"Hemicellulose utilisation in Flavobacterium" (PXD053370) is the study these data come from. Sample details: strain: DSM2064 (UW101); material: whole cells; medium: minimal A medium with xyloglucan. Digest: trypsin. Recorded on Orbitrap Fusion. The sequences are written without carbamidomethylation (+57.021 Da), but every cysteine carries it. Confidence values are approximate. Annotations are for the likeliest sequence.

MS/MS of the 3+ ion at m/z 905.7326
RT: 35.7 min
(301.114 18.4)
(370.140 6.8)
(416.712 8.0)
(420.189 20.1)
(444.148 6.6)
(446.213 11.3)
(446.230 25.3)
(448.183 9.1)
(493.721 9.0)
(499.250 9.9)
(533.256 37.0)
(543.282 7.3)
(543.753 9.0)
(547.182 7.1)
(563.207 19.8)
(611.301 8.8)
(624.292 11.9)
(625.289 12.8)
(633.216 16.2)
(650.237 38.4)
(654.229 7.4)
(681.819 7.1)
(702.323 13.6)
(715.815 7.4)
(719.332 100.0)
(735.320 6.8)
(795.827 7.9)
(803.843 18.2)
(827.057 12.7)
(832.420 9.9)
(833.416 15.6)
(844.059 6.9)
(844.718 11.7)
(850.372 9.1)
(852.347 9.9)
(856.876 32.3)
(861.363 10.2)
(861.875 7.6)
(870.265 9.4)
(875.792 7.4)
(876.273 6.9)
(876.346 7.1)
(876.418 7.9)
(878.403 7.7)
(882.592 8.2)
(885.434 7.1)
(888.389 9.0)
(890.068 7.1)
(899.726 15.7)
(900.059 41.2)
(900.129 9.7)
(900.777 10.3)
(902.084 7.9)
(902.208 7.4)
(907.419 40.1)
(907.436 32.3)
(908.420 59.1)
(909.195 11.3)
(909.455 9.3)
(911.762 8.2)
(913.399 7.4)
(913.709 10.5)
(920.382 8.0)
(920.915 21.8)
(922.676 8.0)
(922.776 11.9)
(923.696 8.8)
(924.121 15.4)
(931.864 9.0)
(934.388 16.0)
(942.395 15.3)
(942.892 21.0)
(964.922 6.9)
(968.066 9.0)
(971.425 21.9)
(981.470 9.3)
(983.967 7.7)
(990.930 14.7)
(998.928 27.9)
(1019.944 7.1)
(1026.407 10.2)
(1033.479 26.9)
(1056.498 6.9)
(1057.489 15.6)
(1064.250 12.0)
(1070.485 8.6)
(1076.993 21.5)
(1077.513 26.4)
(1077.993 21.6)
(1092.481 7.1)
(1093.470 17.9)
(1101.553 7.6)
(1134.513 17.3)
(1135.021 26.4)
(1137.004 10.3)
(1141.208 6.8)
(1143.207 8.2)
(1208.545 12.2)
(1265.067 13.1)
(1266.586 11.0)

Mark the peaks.
446.230 is y4, 533.256 is y5, 719.332 is y6, 832.420 is y7, 416.712 is y7^2+, 856.876 is y15^2+, 920.915 is y16^2+, 1033.479 is y18^2+, 1076.993 is y19^2+, 1134.513 is y20^2+, 1265.067 is y22^2+, 301.114 is b3, 448.183 is b4, 563.207 is b5, 650.237 is b6, 624.292 is b11^2+, 942.395 is b17^2+, 998.928 is b18^2+, 702.323 is y6-NH3, 1092.481 is y9-H2O, 1093.470 is y9-NH3, 633.216 is b6-NH3, 493.721 is b9-NH3^2+, 852.347 is b16-NH3^2+, 420.189 is a4, 899.726 is precursor-H2O^3+, 900.059 is precursor-NH3^3+, 942.892 is b17^2+ isotope, 1135.021 is y20^2+ isotope

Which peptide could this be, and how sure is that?
#1 GENFDSPQKPFGGDEDYIWSPDSK | confident, 99%

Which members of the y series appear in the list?
y4, y5, y6, y7, y15, y16, y18, y19, y20 and y22.